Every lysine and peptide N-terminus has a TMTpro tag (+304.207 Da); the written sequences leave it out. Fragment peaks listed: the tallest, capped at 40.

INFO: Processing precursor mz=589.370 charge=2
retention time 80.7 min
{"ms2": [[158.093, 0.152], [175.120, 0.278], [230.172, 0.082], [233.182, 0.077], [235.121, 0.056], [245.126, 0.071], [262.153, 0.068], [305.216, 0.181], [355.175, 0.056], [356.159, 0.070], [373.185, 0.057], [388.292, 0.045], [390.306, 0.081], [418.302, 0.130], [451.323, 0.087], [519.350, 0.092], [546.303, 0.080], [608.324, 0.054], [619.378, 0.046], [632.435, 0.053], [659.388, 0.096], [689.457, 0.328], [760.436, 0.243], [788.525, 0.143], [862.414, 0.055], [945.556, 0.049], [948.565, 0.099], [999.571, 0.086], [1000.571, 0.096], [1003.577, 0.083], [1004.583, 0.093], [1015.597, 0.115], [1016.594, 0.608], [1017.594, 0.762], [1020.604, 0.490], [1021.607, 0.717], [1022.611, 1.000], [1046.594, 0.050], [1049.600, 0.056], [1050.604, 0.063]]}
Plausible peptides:
- ITLGVQSR (confidence 0.99)
Modifications: only the fixed ones; Explained intensity: 29%; Protein match: Mitochondrial adenyl nucleotide antiporter SLC25A25 (Slc25a25, A2ASZ8); Residues: 462-469; Observed mass: 1176.725 Da
Fragment annotation:
158.093: y_1-17
175.120: y_1
245.126: y_2-17
262.153: y_2
305.216: cleaved tag
373.185: y_3-17
390.306: a_1
418.302: b_1
519.350: b_2
546.303: y_5
632.435: b_3
659.388: y_6
689.457: b_4
760.436: y_7
788.525: b_5

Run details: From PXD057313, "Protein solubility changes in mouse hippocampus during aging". Organism of origin: Mus musculus. Sample details: run type: fraction series; material: hippocampus; fraction: 8. Proteolytic enzyme: trypsin. Setup: Orbitrap Exploris 480, HCD.